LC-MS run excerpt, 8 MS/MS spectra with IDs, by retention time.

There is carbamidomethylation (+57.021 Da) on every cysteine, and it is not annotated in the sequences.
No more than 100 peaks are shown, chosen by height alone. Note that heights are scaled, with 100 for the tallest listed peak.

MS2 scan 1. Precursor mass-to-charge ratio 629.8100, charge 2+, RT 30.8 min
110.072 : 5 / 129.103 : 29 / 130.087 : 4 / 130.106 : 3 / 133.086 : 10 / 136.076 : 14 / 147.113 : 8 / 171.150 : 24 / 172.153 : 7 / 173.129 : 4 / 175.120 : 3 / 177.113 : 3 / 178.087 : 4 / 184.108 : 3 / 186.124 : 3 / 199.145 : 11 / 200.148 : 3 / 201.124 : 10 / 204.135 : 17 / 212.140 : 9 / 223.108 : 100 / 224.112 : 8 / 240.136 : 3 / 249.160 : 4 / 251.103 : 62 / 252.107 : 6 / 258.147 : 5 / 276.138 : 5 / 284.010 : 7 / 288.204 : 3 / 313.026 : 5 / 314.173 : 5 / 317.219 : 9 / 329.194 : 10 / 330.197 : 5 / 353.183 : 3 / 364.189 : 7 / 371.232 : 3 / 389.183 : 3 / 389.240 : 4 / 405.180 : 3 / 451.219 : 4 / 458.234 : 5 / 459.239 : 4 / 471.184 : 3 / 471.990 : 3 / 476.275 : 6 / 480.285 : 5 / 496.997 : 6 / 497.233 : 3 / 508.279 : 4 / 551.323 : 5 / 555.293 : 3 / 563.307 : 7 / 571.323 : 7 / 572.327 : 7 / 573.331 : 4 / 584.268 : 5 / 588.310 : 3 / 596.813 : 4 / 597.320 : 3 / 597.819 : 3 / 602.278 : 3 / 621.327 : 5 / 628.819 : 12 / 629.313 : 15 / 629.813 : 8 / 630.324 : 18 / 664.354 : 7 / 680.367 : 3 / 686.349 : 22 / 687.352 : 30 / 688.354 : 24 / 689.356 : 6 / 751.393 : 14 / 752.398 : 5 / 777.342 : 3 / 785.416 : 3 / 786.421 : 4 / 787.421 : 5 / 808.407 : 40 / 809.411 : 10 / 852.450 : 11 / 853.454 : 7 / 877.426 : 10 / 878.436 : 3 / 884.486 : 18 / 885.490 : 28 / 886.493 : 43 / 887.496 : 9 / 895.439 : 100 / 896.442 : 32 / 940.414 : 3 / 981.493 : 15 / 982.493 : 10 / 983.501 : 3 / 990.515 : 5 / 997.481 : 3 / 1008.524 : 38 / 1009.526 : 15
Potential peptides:
1. SYISGSTSSIEK (0.90)
Precursor mass error: -2.7 ppm
Share of listed intensity explained: 51%
Bonds covered: 9 of 11
Source protein: Renin (REN, P00797)
Position in protein: 296-307
Organism: Homo sapiens
Measured neutral mass: 1257.605 Da
Assignments: y1-H2O 129.103, y1-NH3 130.087, y1-H2O iso1 130.106, Y immonium 136.076, y1 147.113, internal-IS-CO 173.129, internal-IS 201.124, a2 223.108, a2 iso1 224.112, b2 251.103, b2 iso1 252.107, y2-H2O 258.147, b3 364.189, y3-H2O 371.232, y3 389.240, b4 451.219, y4 476.275, y5 563.307, p++ 629.813, y6 664.354, y7 751.393, y7 iso1 752.398, y8 808.407, y8 iso1 809.411, y9-H2O 877.426, y9-H2O iso1 878.436, y9 895.439, y9 iso1 896.442, y10-H2O 990.515, y10 1008.524, y10 iso1 1009.526

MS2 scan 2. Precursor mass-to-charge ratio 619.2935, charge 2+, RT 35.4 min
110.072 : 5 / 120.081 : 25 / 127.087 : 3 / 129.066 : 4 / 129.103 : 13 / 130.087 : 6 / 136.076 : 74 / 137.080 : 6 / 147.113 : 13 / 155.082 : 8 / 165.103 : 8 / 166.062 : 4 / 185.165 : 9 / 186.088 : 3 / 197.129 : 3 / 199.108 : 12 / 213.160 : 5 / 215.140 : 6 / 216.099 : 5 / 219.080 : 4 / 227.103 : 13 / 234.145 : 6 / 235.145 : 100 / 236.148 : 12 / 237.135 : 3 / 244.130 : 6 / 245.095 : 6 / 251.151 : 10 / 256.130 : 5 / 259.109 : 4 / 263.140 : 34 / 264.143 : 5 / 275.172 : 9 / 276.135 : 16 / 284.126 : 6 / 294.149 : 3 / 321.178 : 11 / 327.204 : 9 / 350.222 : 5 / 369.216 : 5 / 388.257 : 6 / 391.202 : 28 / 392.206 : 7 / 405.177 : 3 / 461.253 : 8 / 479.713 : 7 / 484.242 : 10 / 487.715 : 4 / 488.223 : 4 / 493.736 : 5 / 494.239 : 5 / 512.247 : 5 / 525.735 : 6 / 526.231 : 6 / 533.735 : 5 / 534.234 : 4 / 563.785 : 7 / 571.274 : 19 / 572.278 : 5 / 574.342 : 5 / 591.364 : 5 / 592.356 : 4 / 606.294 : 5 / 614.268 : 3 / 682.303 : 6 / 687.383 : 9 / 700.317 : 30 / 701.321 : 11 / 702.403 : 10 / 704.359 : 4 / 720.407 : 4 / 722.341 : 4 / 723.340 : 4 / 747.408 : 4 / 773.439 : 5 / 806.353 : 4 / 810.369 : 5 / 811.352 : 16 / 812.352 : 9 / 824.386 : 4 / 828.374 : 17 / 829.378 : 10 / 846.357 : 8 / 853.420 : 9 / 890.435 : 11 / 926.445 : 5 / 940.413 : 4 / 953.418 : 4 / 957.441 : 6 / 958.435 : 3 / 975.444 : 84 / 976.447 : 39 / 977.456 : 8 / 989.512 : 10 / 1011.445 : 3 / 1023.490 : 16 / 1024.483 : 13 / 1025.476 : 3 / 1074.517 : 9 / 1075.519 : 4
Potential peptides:
1. YVFQESYSSK (0.99)
Precursor mass error: +5.0 ppm
Share of listed intensity explained: 60%
Bonds covered: 9 of 9
Source protein: Renin (REN, P00797)
Position in protein: 350-359
Organism: Homo sapiens
Measured neutral mass: 1236.572 Da
Assignments: F immonium 120.081, y1-H2O 129.103, y1-NH3 130.087, Y immonium 136.076, Y immonium iso1 137.080, y1 147.113, y2 234.145, a2 235.145, a2 iso1 236.148, b2 263.140, b2 iso1 264.143, internal-FQ 276.135, y3 321.178, internal-FQE 405.177, y8-NH3++ 479.713, y4 484.242, y8++ 488.223, y5 571.274, y5 iso1 572.278, y6-H2O 682.303, y6 700.317, y6 iso1 701.321, y7-H2O 810.369, y7-NH3 811.352, y7-NH3 iso1 812.352, y7 828.374, y7 iso1 829.378, y8-H2O 957.441, y8 975.444, y8 iso1 976.447, y8 iso2 977.456, y9 1074.517, y9 iso1 1075.519

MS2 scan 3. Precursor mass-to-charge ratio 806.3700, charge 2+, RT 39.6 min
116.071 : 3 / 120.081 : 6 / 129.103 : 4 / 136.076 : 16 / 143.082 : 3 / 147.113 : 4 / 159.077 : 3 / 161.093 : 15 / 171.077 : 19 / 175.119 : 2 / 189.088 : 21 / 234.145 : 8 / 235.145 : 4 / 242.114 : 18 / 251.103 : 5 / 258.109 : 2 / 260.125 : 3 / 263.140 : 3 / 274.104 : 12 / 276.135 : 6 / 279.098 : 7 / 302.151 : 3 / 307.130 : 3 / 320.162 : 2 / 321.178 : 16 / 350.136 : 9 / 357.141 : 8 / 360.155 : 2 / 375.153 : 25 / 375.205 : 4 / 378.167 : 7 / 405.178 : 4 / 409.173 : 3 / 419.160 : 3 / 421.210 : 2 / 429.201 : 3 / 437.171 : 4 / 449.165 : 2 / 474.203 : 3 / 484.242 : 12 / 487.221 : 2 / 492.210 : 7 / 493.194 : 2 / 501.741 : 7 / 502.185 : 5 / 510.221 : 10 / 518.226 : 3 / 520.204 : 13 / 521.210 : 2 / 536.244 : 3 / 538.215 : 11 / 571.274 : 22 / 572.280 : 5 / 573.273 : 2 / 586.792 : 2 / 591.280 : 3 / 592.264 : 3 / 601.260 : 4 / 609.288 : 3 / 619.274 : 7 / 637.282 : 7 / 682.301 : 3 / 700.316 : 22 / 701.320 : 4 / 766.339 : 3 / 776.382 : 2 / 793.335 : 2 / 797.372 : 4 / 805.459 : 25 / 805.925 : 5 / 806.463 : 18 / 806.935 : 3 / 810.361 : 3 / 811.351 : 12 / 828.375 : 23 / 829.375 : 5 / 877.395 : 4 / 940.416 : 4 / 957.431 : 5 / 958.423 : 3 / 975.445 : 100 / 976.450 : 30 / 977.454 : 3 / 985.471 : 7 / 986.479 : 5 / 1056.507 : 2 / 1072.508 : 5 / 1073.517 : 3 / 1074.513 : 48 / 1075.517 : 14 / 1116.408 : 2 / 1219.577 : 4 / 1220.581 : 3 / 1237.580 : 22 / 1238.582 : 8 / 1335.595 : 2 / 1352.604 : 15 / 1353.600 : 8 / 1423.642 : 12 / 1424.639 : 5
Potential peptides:
1. TSADYVFQESYSSK (0.99)
Precursor mass error: +9.6 ppm
Share of listed intensity explained: 80%
Bonds covered: 12 of 13
Source protein: Renin (REN, P00797)
Position in protein: 346-359
Organism: Homo sapiens
Measured neutral mass: 1610.725 Da
Assignments: F immonium 120.081, y1-H2O 129.103, Y immonium 136.076, y1 147.113, internal-SA 159.077, a2 161.093, b2-H2O 171.077, b2 189.088, y2 234.145, internal-YV-CO 235.145, b3-H2O 242.114, internal-SY 251.103, internal-QE 258.109, b3 260.125, internal-YV 263.140, internal-SAD 274.104, internal-FQ 276.135, internal-DY 279.098, y3 321.178, internal-ADY 350.136, b4-H2O 357.141, b4 375.153, internal-VFQ 375.205, internal-DYV 378.167, internal-FQE 405.178, internal-SADY 437.171, y4 484.242, internal-FQES 492.210, a5 510.221, b5-H2O 520.204, b5-H2O iso1 521.210, b5 538.215, y5 571.274, y5 iso1 572.280, a6 609.288, b6-H2O 619.274, b6 637.282, y6-H2O 682.301, y6 700.316, y6 iso1 701.320, b7-H2O 766.339, y7-H2O 810.361, y7-NH3 811.351, y7 828.375, y7 iso1 829.375, y8-H2O 957.431, y8 975.445, y8 iso1 976.450, y8 iso2 977.454, y9-H2O 1056.507, y9 1074.513, y9 iso1 1075.517, y10-H2O 1219.577, y10-H2O iso1 1220.581, y10 1237.580, y10 iso1 1238.582, y11 1352.604, y11 iso1 1353.600, y12 1423.642, y12 iso1 1424.639

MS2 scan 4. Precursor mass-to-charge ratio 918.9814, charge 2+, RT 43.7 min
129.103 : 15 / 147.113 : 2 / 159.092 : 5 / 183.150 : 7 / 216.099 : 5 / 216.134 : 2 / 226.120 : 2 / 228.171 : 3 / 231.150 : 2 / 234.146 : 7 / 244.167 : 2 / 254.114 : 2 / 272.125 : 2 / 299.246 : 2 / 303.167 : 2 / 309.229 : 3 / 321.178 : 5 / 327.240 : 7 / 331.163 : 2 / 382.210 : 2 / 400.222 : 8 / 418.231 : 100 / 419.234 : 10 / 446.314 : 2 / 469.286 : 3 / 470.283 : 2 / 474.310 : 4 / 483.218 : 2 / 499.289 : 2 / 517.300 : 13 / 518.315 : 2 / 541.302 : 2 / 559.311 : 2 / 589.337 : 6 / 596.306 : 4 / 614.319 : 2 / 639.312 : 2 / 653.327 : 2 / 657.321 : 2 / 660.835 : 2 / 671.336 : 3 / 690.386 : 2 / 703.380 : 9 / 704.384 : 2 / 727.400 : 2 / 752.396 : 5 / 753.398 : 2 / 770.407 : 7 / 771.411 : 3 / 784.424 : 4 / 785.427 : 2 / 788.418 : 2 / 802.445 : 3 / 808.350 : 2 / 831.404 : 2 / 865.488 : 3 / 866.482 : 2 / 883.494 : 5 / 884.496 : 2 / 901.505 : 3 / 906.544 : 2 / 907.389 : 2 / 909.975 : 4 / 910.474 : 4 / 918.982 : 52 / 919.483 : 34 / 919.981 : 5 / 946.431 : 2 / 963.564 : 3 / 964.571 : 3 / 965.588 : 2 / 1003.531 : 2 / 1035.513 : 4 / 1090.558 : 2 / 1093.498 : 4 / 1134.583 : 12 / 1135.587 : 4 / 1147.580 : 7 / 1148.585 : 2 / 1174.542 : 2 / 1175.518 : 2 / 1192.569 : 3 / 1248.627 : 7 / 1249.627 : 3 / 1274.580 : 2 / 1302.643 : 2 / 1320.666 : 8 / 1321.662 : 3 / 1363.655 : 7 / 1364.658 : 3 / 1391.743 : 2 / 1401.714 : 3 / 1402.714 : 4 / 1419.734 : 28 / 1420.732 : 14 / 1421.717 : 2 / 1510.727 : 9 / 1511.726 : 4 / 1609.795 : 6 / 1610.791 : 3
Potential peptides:
1. KVVFDTGSSNVWVPSSK (0.99)
Precursor mass error: +3.5 ppm
Share of listed intensity explained: 79%
Bonds covered: 14 of 16
Source protein: Renin (REN, P00797)
Position in protein: 100-116
Organism: Homo sapiens
Measured neutral mass: 1835.948 Da
Assignments: y1-H2O 129.103, y1 147.113, W immonium 159.092, y2-H2O 216.134, b2 228.171, y2 234.146, internal-PSS-H2O 254.114, internal-PSS 272.125, a3 299.246, y3-H2O 303.167, b3-H2O 309.229, y3 321.178, b3 327.240, y4-H2O 400.222, y4 418.231, y4 iso1 419.234, a4 446.314, b4 474.310, y5-H2O 499.289, y5 517.300, b5 589.337, b12++ 660.835, b6 690.386, y6 703.380, y6 iso1 704.384, y7 802.445, p-H2O++ 909.975, p-H2O++ iso1 910.474, p++ 918.982, p++ iso1 919.483, p++ iso2 919.981, y9 1003.531, b10 1035.513, y10 1090.558, b11 1134.583, b11 iso1 1135.587, y11 1147.580, y11 iso1 1148.585, y12 1248.627, y12 iso1 1249.627, b12-H2O 1302.643, b12 1320.666, b12 iso1 1321.662, y13 1363.655, y13 iso1 1364.658, a13 1391.743, b13-H2O 1401.714, b13-NH3 1402.714, b13 1419.734, b13 iso1 1420.732, y14 1510.727, y14 iso1 1511.726, y15 1609.795, y15 iso1 1610.791

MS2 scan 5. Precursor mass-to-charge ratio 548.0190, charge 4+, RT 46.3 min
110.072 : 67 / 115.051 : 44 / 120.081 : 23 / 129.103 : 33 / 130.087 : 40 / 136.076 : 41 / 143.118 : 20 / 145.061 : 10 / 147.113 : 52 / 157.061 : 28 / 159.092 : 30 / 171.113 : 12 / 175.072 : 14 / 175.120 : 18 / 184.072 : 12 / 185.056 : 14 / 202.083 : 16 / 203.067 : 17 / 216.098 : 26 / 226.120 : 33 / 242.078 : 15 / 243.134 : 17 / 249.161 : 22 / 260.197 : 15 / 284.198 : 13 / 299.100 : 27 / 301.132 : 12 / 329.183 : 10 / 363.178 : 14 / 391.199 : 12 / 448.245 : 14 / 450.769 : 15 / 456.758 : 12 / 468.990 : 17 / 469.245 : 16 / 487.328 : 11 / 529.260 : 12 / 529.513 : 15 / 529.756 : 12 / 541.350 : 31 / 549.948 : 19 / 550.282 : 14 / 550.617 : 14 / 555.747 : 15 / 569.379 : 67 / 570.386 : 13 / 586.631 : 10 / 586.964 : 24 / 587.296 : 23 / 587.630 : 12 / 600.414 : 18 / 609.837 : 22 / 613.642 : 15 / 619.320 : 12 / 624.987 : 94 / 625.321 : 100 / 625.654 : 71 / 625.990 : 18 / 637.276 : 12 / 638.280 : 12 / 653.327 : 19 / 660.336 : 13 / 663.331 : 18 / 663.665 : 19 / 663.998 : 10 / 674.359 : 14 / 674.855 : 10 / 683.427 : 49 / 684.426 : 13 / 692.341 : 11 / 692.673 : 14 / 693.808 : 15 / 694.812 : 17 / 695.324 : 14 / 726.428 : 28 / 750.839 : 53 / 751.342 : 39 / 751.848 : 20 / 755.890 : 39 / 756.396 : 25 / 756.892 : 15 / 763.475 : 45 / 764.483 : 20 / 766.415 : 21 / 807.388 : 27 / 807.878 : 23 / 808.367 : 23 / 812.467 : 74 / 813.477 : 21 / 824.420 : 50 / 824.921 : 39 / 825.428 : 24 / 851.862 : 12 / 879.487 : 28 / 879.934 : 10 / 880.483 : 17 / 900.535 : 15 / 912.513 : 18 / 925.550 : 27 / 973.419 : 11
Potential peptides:
1. GGSDPQHYEGNFHYINLIK (0.99)
Precursor mass error: +6.0 ppm
Share of listed intensity explained: 49%
Bonds covered: 13 of 18
Source protein: Renin (REN, P00797)
Position in protein: 245-263
Organism: Homo sapiens
Measured neutral mass: 2188.047 Da
Assignments: H immonium 110.072, b2 115.051, F immonium 120.081, y1-H2O 129.103, y1-NH3 130.087, Y immonium 136.076, y1 147.113, b3-H2O 184.072, b3 202.083, y2 260.197, b4-H2O 299.100, internal-PQH 363.178, internal-YIN 391.199, y7++ 450.769, y4 487.328, y13+++ 549.948, y13+++ iso1 550.282, y13+++ iso2 550.617, y5 600.414, y10++ 609.837, y15+++ 624.987, y15+++ iso1 625.321, y15+++ iso2 625.654, y15+++ iso3 625.990, y16+++ 663.331, y16+++ iso1 663.665, y16+++ iso2 663.998, y11++ 674.359, y11++ iso1 674.855, y17+++ 692.341, y17+++ iso1 692.673, y12++ 755.890, y12++ iso1 756.396, y12++ iso2 756.892, y6 763.475, y6 iso1 764.483, y13++ 824.420, y13++ iso1 824.921, y13++ iso2 825.428, b15++ 851.862, y14-NH3++ 879.934, y7 900.535

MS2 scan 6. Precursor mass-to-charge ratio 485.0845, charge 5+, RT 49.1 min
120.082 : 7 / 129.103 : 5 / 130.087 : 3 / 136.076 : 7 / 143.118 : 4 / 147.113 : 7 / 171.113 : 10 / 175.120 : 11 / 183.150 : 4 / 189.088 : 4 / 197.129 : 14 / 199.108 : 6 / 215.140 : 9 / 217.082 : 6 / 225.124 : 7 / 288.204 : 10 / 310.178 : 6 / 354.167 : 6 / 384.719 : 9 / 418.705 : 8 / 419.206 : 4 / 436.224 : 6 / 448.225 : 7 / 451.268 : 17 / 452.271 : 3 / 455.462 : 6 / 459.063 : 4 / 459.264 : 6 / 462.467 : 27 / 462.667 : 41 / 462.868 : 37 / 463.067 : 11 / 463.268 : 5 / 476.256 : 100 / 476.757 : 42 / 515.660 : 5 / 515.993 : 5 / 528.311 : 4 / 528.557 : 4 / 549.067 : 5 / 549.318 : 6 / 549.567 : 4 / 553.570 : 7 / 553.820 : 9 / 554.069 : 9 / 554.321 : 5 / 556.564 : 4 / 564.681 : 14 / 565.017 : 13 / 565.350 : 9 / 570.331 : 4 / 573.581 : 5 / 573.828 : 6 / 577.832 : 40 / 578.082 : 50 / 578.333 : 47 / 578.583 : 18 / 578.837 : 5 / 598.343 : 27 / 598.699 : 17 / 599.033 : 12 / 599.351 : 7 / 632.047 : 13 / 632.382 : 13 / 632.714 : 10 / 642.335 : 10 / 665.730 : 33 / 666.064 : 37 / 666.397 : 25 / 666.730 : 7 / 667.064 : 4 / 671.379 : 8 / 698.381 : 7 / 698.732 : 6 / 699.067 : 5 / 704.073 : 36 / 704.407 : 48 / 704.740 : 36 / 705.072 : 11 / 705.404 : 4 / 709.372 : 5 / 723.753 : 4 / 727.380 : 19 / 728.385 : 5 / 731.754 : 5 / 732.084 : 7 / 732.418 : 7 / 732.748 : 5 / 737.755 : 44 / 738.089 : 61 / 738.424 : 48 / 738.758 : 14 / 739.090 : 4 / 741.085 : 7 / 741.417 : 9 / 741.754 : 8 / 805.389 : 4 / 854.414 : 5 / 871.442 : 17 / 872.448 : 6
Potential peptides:
1. LPTDTTTFKRIFLKRMPSIR (0.99)
Precursor mass error: +5.6 ppm
Share of listed intensity explained: 45%
Bonds covered: 9 of 19
Source protein: Renin (REN, P00797)
Position in protein: 24-43
Organism: Homo sapiens
Measured neutral mass: 2420.386 Da
Assignments: F immonium 120.082, y1 175.120, a2 183.150, y2 288.204, y19^5 462.467, y19^5 iso1 462.667, y19^5 iso2 462.868, y19^5 iso3 463.067, y12+++ 515.660, y12+++ iso1 515.993, y13+++ 564.681, y13+++ iso1 565.017, y13+++ iso2 565.350, y15+++ 632.047, y15+++ iso1 632.382, y15+++ iso2 632.714, y16+++ 665.730, y16+++ iso1 666.064, y16+++ iso2 666.397, y16+++ iso3 666.730, y17+++ 704.073, y17+++ iso1 704.407, y17+++ iso2 704.740, y17+++ iso3 705.072, y18+++ 737.755, y18+++ iso1 738.089, y18+++ iso2 738.424, y18+++ iso3 738.758

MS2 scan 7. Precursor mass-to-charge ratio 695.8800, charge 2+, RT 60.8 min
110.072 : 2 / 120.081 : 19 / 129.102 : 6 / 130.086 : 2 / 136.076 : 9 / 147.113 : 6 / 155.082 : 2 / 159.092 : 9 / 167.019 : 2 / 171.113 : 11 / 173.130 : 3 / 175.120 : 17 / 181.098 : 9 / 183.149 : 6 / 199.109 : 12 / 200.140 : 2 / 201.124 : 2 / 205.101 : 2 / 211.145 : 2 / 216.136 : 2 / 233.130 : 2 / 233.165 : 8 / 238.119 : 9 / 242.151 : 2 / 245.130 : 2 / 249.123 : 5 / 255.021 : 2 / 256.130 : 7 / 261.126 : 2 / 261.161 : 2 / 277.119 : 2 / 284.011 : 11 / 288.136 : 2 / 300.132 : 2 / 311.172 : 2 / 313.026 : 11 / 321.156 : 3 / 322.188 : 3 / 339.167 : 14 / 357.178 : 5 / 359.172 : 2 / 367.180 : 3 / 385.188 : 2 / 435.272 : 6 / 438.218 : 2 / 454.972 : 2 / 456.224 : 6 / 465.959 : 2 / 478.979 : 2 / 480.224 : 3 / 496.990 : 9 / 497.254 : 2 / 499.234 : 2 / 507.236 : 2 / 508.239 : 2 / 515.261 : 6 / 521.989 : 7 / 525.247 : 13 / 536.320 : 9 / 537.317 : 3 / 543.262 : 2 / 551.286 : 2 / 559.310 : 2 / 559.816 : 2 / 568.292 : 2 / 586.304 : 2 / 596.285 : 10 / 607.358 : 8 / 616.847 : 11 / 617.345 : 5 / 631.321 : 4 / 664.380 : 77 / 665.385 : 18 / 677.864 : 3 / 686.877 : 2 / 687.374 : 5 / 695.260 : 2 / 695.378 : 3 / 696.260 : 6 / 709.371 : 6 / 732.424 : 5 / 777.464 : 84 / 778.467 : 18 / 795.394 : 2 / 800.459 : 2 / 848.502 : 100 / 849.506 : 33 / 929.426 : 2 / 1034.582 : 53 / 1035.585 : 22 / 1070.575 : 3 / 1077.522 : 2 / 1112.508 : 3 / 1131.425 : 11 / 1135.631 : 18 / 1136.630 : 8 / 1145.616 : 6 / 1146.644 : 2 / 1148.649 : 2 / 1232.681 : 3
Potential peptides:
1. TGPTWALGATFIR (0.99)
Precursor mass error: +3.6 ppm
Share of listed intensity explained: 77%
Bonds covered: 10 of 12
Source protein: Renin (REN, P00797)
Position in protein: 375-387
Organism: Homo sapiens
Measured neutral mass: 1389.745 Da
Assignments: F immonium 120.081, internal-GP 155.082, W immonium 159.092, internal-LG 171.113, y1 175.120, internal-PT-H2O 181.098, internal-PT 199.109, internal-FI-CO 233.165, b3-H2O 238.119, internal-ALG 242.151, internal-TF 249.123, b3 256.130, internal-FI 261.161, internal-TW 288.136, b4-H2O 339.167, b4 357.178, internal-TWA 359.172, internal-PTW-H2O 367.180, internal-PTW 385.188, y3 435.272, internal-PTWA 456.224, a5 515.261, b5-H2O 525.247, y4 536.320, b5 543.262, y10-H2O++ 559.310, y10-H2O++ iso1 559.816, b6-H2O 596.285, y5 607.358, y11++ 616.847, y11++ iso1 617.345, y6 664.380, y6 iso1 665.385, p-H2O++ 686.877, b7-H2O 709.371, y7 777.464, y7 iso1 778.467, y8 848.502, y8 iso1 849.506, y9 1034.582, y9 iso1 1035.585, y10 1135.631, y10 iso1 1136.630, y11 1232.681

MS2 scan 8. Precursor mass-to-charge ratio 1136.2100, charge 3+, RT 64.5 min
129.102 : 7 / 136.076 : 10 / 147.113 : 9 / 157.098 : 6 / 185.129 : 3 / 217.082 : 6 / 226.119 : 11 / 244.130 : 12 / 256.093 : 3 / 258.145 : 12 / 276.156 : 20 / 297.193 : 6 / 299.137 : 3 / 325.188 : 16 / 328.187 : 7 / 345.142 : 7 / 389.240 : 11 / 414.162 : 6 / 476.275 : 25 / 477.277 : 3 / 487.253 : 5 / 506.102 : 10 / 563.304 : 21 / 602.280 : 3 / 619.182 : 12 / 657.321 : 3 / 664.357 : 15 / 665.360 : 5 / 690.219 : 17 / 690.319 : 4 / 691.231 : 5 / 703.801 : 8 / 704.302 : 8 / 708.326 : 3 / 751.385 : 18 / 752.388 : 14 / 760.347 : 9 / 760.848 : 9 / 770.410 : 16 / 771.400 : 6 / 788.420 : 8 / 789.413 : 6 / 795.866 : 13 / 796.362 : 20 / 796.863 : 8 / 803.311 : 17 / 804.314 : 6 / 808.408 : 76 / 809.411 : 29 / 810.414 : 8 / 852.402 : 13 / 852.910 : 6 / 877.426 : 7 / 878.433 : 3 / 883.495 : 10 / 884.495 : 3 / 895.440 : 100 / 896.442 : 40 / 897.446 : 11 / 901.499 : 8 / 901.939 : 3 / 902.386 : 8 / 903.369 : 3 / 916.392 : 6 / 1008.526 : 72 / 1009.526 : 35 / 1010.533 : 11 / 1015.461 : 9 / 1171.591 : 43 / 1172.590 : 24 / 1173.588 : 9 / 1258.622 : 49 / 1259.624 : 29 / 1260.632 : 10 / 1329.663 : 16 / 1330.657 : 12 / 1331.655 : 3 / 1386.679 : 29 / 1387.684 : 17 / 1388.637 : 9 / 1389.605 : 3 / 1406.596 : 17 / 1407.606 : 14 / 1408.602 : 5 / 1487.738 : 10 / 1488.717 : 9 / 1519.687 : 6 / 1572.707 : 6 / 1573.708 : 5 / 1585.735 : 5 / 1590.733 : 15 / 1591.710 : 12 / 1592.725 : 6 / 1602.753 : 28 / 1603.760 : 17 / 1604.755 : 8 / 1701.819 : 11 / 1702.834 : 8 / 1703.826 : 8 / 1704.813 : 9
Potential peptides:
1. (ac)-SVGSSTLLCEDGCLALVDTGASYISGSTSSIEK (0.99)
Precursor mass error: +8.2 ppm
Share of listed intensity explained: 70%
Bonds covered: 17 of 32
Source protein: Renin (REN, P00797)
Position in protein: 275-307
Organism: Homo sapiens
Measured neutral mass: 3405.608 Da
Assignments: y1-H2O 129.102, Y immonium 136.076, y1 147.113, internal-VG 157.098, internal-LA 185.129, internal-DT 217.082, internal-VGS-H2O 226.119, internal-VGS 244.130, a3 258.145, y2 276.156, internal-LVD 328.187, internal-DTGA 345.142, y3 389.240, y4 476.275, y4 iso1 477.277, y5 563.304, y6 664.357, y6 iso1 665.360, y7 751.385, y7 iso1 752.388, y8 808.408, y8 iso1 809.411, y8 iso2 810.414, y9-H2O 877.426, y9-H2O iso1 878.433, y9 895.440, y9 iso1 896.442, y9 iso2 897.446, y10 1008.526, y10 iso1 1009.526, y10 iso2 1010.533, y11 1171.591, y11 iso1 1172.590, y11 iso2 1173.588, y12 1258.622, y12 iso1 1259.624, y12 iso2 1260.632, y13 1329.663, y13 iso1 1330.657, y13 iso2 1331.655, y14 1386.679, y14 iso1 1387.684, y15 1487.738, y16-NH3 1585.735, y16 1602.753, y16 iso1 1603.760, y16 iso2 1604.755, y17 1701.819, y17 iso1 1702.834, y17 iso2 1703.826

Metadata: This sample is of Homo sapiens origin. The technique used to fragment the peptides was HCD.